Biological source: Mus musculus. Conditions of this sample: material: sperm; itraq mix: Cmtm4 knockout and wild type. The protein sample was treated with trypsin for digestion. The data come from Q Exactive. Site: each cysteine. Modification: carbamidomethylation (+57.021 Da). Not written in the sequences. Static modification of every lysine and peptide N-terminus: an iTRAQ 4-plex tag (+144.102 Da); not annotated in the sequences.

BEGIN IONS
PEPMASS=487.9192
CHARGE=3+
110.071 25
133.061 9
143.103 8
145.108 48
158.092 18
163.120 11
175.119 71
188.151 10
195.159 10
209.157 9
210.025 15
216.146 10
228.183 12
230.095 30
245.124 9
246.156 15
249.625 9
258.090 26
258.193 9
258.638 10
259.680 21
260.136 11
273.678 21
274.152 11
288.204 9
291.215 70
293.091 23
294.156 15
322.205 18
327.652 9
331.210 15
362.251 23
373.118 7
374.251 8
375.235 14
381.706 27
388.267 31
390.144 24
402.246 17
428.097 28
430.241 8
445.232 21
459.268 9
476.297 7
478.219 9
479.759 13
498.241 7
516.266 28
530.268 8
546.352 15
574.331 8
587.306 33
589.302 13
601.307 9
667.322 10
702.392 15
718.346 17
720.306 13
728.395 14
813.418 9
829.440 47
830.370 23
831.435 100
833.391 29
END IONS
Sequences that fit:
  SEHSSEGELAK, probability 0.90
Modified residues: only the fixed ones | Elemental formula: C55[13C]6H100N16[15N]2O23 | Monoisotopic mass: 1460.7351 Da | Error: +0.5 ppm | From protein: Basigin (Bsg, P18572) | Residues: 229-239 | Precursor neutral mass: 1460.736 Da
Peak annotations: Imm-H at 110.071; whole tag at 145.108; b3^2 at 249.625; y1 at 291.215; b5-18^2 at 327.652; y2 at 362.251; y7-18^2 at 430.241; b3 at 498.241